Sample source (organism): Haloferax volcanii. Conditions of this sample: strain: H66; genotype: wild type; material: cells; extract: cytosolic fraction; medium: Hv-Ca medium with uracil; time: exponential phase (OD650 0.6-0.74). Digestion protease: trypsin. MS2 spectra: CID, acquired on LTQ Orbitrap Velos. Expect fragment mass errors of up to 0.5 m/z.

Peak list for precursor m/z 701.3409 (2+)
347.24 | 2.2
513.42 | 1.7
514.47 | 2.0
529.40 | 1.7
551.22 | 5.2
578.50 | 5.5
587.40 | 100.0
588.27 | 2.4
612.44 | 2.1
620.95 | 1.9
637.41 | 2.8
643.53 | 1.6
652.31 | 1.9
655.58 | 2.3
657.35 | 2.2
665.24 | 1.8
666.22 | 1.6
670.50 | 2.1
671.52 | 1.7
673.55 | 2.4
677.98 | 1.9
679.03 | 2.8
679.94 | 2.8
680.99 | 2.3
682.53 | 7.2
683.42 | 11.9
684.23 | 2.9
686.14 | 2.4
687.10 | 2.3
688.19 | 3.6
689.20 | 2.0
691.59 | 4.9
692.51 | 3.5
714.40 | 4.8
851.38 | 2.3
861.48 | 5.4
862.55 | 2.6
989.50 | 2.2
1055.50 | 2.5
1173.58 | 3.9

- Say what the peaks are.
  * 347.24 = y3 +TAR
* 551.22 = y5 +GF
* 714.40 = y6 +Y
* 861.48 = y7 +F
* 989.50 = y8 +Q
* 1173.58 = y10 +PS
* 587.40 = y10^2
* 851.38 = b7
* 1055.50 = b9 +GF
* 862.55 = y7 iso1

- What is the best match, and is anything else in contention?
  DLPSQFYGFTAR
Confidence in the match: 99%

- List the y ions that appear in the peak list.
  y3, y5, y6, y7, y8 and y10.

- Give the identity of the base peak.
  The signal at m/z 587.40 is annotated y10^2: the last 10 residues (PSQFYGFTAR), charge 2+.